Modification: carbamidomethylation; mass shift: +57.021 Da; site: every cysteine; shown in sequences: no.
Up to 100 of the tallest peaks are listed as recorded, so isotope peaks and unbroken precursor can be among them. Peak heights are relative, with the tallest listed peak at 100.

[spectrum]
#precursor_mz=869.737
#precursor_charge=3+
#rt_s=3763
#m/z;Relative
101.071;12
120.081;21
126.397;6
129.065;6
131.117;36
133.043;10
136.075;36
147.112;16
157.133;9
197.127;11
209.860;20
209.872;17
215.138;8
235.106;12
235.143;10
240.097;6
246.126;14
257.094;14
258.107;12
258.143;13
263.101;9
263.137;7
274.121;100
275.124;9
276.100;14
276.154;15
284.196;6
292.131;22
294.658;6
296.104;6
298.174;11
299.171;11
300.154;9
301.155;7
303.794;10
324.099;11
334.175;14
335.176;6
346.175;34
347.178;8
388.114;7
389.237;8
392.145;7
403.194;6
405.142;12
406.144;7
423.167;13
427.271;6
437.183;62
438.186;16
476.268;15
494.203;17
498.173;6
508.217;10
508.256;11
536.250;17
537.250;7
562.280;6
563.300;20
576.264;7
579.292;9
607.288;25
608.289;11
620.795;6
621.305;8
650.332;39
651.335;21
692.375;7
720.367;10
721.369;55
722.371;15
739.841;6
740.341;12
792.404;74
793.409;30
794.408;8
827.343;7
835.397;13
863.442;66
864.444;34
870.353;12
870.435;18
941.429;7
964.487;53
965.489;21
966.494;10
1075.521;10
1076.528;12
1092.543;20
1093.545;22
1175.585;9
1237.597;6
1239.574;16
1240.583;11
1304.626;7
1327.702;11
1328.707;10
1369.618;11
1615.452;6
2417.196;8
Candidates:
  LCYVALDFEQEM(ox)QTAAASSSLEK, very strong, 99%
Molecular formula: C111H175N27O41S2 | Calculated mass: 2606.1880 Da | Residues the ladder does not order: L1-C2, F8-Q10, E11-M12
Interpreted peaks: immonium Q 101.071, immonium F 120.081, immonium C(cam) 133.043, immonium Y 136.075, y1 147.112, internal DF-CO 235.106, internal YV-CO 235.143, internal EQ-H2O 240.097, a2 246.126, internal EQ 258.107, y2-H2O 258.143, internal DF 263.101, internal YV 263.137, b2 274.121, b2 isotope 275.124, internal M(ox)Q 276.100, y2 276.154, internal VAL 284.196, internal CY-CO 296.104, internal ALD 300.154, internal CY 324.099, internal YVA 334.175, internal YVA isotope 335.176, y3 389.237, internal DFE 392.145, internal QEM(ox) 405.142, internal QEM(ox) isotope 406.144, internal CYV 423.167, b3 437.183, b3 isotope 438.186, y4 476.268, internal CYVA 494.203, a4 508.256, b4 536.250, b4 isotope 537.250, y5 563.300, a5 579.292, b5 607.288, b5 isotope 608.289, y6 650.332, y6 isotope 651.335, a6 692.375, b6 720.367, y7 721.369, y7 isotope 722.371, y14-H2O^2 739.841, y8 792.404, y8 isotope 793.409, y8 2nd isotope 794.408, b7 835.397, y9 863.442, y9 isotope 864.444, y10 964.487, y10 isotope 965.489, y10 2nd isotope 966.494, y11-NH3 1075.521, y11-NH3 isotope 1076.528, y11 1092.543, y11 isotope 1093.545, y12-CH4SO 1175.585, b10 1239.574, b10 isotope 1240.583, y13-CH4SO 1304.626

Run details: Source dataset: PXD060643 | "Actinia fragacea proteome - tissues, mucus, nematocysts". The material is from Actinia fragacea. Conditions of this sample: extract: SDT buffer protein extract, trypsin digest. Proteins were proteolysed with trypsin. Mass spectrometer: Q Exactive HF.